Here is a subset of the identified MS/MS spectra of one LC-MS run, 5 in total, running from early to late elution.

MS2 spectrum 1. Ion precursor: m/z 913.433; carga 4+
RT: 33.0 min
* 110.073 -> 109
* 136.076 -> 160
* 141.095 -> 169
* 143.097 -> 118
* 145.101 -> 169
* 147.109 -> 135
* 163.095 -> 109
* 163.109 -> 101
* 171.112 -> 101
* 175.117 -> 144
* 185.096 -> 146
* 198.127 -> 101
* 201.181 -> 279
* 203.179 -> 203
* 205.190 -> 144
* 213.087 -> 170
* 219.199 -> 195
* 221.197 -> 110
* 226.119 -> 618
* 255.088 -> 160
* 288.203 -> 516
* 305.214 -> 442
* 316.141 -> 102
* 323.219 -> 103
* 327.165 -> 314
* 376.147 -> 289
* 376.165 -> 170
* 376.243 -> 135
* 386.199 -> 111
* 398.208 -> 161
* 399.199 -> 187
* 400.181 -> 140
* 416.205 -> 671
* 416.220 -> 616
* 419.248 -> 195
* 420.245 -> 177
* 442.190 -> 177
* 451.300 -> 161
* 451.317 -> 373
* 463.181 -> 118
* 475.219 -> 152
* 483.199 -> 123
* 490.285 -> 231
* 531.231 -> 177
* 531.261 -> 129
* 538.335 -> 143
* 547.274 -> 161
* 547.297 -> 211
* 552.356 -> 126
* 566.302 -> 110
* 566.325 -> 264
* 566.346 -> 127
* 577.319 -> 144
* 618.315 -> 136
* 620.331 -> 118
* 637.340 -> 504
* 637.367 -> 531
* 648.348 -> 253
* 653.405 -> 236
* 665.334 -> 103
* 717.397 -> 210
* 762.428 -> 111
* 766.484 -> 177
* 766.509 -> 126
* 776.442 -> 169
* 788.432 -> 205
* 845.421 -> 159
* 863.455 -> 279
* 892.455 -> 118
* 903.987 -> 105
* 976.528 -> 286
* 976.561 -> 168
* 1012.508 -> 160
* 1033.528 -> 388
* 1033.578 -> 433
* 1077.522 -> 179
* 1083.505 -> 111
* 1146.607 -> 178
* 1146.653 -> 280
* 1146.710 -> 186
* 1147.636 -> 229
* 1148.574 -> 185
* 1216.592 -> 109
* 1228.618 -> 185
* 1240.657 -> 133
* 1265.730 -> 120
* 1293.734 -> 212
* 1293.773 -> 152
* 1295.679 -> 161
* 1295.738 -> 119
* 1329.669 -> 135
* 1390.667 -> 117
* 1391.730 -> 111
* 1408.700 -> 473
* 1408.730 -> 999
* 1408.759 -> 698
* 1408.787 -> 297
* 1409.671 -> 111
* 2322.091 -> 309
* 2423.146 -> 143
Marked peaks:
| m/z | ion |
|---|---|
| 175.117 | y1 +R |
| 288.203 | y2 +I |
| 547.274 | y5 +GSD |
| 618.315 | y6 +A |
| 717.397 | y7 +V |
| 788.432 | y8 +A |
| 1295.679 | y13 |
| 2322.091 | y22 |
| 2423.146 | y23 +T |
| 419.248 | b1 +[iTRAQ8plex]-N |
| 566.325 | b2 +F |
| 637.367 | b3 +A |
| 1012.508 | b6 +PYD |
| 386.199 | y3-NH3 |
| 620.331 | b3-NH3 |
| 1409.671 | b10-NH3 |
| 538.335 | a2 |
| 110.073 | immonium H |
| 136.076 | immonium Y |
| 305.214 | intact tag |
ID: [iTRAQ8plex]-NFAPYDSETPTNSVEFDHSGSYLAVAGSDIR 0.90
Bond coverage: 13 of 30

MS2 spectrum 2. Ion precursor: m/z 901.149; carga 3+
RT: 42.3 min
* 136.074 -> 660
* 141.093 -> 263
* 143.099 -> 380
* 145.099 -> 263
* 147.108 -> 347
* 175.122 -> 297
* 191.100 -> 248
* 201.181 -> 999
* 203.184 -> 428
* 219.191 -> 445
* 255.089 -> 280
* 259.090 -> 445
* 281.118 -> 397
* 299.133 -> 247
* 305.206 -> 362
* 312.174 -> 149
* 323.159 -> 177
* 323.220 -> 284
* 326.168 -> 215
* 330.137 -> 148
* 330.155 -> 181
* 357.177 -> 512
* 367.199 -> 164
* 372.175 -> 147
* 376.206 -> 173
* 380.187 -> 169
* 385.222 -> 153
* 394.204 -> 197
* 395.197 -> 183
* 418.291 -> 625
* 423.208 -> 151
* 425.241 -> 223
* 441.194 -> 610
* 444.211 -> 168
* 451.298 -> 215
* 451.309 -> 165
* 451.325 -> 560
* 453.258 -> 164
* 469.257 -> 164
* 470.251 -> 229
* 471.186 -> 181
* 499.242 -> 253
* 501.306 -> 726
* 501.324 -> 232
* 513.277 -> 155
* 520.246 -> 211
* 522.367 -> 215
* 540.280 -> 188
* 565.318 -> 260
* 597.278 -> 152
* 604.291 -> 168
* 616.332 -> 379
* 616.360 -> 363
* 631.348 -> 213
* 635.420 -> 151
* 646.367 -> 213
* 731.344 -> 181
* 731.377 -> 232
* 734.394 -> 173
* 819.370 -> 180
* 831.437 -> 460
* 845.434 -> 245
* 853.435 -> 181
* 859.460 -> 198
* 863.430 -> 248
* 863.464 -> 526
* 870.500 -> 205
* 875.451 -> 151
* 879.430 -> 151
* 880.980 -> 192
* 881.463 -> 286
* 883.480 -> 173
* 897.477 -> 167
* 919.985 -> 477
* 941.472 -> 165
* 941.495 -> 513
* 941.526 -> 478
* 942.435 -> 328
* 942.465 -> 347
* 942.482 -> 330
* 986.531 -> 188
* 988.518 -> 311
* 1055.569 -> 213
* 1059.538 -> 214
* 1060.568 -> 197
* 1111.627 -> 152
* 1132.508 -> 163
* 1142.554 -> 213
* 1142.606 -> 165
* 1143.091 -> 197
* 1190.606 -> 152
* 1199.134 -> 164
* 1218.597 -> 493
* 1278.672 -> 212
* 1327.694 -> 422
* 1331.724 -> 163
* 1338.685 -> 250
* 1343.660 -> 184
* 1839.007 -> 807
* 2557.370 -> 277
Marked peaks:
| m/z | ion |
|---|---|
| 175.122 | y1 +R |
| 501.306 | y5 |
| 616.332 | y6 +D |
| 731.377 | y7 +D |
| 941.495 | y9 +PI |
| 1111.627 | y11 +AV |
| 1327.694 | y13 +SE |
| 863.464 | y16 2+ +REI |
| 1839.007 | y17 +L |
| 919.985 | y17 2+ |
| 1142.554 | y21 2+ |
| 418.291 | b1 +[iTRAQ8plex]-L |
| 863.430 | b5 |
| 631.348 | b8 2+ +LRE |
| 831.437 | b12 2+ |
| 880.980 | b13 2+ +V |
| 385.222 | y4-NH3 |
| 357.177 | y7-H2O 2+ |
| 616.360 | b3-H2O |
| 845.434 | b5-H2O |
| 425.241 | int(VPID) |
ID: [iTRAQ8plex]-LSENDLREISEAVPIDDVAGVR 0.99
Bond coverage: 12 of 21

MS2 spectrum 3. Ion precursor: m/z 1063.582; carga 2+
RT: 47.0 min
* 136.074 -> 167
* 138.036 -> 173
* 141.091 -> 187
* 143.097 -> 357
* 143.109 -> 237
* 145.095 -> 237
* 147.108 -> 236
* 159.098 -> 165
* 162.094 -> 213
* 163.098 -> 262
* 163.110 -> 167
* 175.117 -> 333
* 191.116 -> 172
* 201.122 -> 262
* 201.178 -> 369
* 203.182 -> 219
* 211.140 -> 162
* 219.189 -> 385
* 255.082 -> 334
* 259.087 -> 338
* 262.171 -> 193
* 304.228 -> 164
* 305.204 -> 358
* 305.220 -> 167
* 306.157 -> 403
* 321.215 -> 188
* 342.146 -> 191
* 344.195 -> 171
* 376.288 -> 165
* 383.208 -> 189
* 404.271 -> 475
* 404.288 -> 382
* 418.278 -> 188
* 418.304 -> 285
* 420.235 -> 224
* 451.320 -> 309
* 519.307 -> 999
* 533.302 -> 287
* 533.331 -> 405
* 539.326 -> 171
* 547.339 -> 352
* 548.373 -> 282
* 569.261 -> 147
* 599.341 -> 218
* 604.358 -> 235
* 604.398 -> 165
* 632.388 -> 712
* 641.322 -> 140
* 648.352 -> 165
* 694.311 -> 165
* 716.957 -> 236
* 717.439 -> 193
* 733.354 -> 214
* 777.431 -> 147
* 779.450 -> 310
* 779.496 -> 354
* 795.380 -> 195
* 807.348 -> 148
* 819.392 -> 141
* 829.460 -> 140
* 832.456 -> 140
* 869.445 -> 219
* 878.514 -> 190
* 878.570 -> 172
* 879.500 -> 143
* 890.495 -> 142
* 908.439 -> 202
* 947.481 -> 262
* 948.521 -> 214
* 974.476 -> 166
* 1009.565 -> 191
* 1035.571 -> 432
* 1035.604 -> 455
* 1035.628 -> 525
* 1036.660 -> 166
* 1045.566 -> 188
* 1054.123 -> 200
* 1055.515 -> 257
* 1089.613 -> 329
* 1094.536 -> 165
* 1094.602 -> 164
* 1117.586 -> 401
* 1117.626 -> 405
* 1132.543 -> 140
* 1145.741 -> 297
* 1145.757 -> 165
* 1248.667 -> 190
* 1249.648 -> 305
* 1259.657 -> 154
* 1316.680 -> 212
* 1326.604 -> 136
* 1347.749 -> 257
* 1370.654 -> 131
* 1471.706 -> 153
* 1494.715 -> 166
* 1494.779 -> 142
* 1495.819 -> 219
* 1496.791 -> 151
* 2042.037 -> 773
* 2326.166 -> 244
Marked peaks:
| m/z | ion |
|---|---|
| 175.117 | y1 +R |
| 947.481 | y11 |
| 1117.586 | y13 +GI |
| 1494.779 | y16 +FVM |
| 404.288 | b1 +[iTRAQ8plex]-V |
| 519.307 | b2 +D |
| 632.388 | b3 +I |
| 779.450 | b4 +F |
| 878.514 | b5 +V |
| 1009.565 | b6 +M |
| 376.288 | a1 |
| 604.398 | a3 |
ID: [iTRAQ8plex]-VDIFVMGIGSGGTVTGVGR 0.90
Bond coverage: 8 of 18
Further peaks fit a co-eluting peptide: [iTRAQ8plex]-LEGWEDSVTIVSSDMR, 2+, precursor 1064.54. Ions: y2 306.157, b2 547.339, b3 604.358, y6 694.311, y8 908.439, y10 1094.536

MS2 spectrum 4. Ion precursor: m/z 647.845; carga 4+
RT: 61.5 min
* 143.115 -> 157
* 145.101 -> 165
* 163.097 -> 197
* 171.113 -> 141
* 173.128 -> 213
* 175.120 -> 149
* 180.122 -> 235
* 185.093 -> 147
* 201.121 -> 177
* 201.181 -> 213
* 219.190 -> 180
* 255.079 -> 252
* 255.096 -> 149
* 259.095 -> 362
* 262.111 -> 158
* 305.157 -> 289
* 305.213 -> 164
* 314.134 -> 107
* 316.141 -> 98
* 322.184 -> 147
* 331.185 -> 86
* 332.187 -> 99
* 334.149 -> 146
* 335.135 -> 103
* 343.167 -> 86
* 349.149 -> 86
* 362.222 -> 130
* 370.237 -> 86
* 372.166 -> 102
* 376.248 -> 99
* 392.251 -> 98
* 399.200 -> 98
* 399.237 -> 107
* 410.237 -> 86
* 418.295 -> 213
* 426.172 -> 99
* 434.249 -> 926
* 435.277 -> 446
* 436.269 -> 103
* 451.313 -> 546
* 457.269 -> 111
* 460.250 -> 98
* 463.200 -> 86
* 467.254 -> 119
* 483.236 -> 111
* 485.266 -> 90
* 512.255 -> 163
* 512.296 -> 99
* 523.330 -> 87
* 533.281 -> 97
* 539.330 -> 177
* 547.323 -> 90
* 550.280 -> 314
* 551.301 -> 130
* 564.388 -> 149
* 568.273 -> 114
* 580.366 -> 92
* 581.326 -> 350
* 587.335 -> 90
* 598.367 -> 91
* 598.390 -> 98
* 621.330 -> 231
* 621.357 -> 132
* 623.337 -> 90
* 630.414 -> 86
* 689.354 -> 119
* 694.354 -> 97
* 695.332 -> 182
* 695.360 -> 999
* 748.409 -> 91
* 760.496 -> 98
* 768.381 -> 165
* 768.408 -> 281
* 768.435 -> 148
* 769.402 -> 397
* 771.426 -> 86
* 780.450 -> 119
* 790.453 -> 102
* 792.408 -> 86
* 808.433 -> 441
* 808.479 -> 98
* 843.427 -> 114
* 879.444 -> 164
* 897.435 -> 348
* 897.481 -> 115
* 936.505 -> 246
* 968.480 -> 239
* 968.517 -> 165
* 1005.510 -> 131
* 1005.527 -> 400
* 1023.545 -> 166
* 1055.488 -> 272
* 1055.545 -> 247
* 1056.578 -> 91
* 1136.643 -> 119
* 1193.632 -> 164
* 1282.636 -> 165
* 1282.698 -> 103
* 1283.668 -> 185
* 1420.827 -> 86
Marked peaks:
| m/z | ion |
|---|---|
| 175.120 | y1 +R |
| 322.184 | y2 +F |
| 435.277 | y3 +I |
| 621.330 | y5 +AD |
| 768.408 | y6 +F |
| 897.435 | y7 +E |
| 968.480 | y8 +A |
| 1282.636 | y12 |
| 434.249 | b1 +[iTRAQ8plex]-E |
| 581.326 | b2 +F |
| 695.360 | b3 +N |
| 936.505 | b5 +LQ |
| 1023.545 | b6 +S |
| 1136.643 | b7 +L |
| 1193.632 | b8 +G |
| 305.157 | y2-NH3 |
| 533.281 | y4-NH3 |
| 879.444 | y7-H2O |
| 689.354 | y13-H2O 2+ |
| 790.453 | b4-H2O |
| 1005.527 | b6-H2O |
| 305.213 | intact tag |
ID: [iTRAQ8plex]-EFNLQSLGIGGLSAEFADIFR 0.99
Bond coverage: 15 of 20

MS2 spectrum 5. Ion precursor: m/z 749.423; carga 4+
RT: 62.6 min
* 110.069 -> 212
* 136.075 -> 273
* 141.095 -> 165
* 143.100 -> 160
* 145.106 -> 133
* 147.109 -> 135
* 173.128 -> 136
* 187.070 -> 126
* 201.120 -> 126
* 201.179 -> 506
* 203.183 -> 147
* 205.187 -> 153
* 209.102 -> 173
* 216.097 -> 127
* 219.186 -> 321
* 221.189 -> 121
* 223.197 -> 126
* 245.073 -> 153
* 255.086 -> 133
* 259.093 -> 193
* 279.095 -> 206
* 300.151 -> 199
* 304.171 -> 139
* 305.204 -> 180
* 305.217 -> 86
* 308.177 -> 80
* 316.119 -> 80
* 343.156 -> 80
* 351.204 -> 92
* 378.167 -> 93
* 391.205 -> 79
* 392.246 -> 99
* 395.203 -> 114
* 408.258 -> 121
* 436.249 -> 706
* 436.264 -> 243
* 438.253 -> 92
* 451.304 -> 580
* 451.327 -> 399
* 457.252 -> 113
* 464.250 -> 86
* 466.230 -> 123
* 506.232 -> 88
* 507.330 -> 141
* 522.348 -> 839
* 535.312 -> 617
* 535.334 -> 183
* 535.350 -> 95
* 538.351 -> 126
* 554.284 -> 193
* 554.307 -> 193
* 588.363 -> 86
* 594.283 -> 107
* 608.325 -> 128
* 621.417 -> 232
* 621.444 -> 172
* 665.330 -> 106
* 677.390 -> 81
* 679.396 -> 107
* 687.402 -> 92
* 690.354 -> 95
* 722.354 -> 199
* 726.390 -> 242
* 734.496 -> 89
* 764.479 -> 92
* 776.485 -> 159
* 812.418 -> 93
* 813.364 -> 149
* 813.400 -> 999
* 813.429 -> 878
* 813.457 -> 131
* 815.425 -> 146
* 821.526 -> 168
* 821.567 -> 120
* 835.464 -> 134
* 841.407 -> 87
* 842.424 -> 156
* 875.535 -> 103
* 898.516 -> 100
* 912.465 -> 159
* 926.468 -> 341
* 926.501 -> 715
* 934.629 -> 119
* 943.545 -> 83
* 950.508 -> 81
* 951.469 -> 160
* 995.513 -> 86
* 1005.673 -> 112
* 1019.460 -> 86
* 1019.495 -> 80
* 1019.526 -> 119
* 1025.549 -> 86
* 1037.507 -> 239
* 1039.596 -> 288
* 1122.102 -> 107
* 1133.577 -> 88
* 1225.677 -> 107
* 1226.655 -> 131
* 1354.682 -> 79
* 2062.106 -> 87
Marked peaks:
| m/z | ion |
|---|---|
| 451.327 | y1 +K[iTRAQ8plex] |
| 522.348 | y2 +A |
| 621.417 | y3 +V |
| 734.496 | y4 +I |
| 821.526 | y5 +S |
| 934.629 | y6 +I |
| 1005.673 | y7 +A |
| 436.249 | b1 +[iTRAQ8plex]-M |
| 535.312 | b2 +V |
| 813.400 | b4 +YD |
| 926.501 | b5 +L |
| 1039.596 | b6 +L |
| 1354.682 | b9 +ADE |
| 995.513 | b15 2+ |
| 1122.102 | b18-H2O 2+ |
| 408.258 | a1 |
| 507.330 | a2 |
| 378.167 | int(VYD) |
| 395.203 | int(SGLH) |
| 110.069 | immonium H |
| 136.075 | immonium Y |
ID: [iTRAQ8plex]-MVYDLLADELQSGLHAISIVAK[iTRAQ8plex] 0.99
Bond coverage: 13 of 21

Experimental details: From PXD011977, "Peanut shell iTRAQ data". Sample: Arachis hypogaea. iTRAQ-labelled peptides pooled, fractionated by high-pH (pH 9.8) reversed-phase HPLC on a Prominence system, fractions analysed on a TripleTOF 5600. Sample conditions: run type: fraction series; material: shell; extract: high-pH reversed-phase peptide fraction; itraq channels: mixed treatment conditions. Proteolytic enzyme: trypsin. Acquisition instrument: TripleTOF 5600.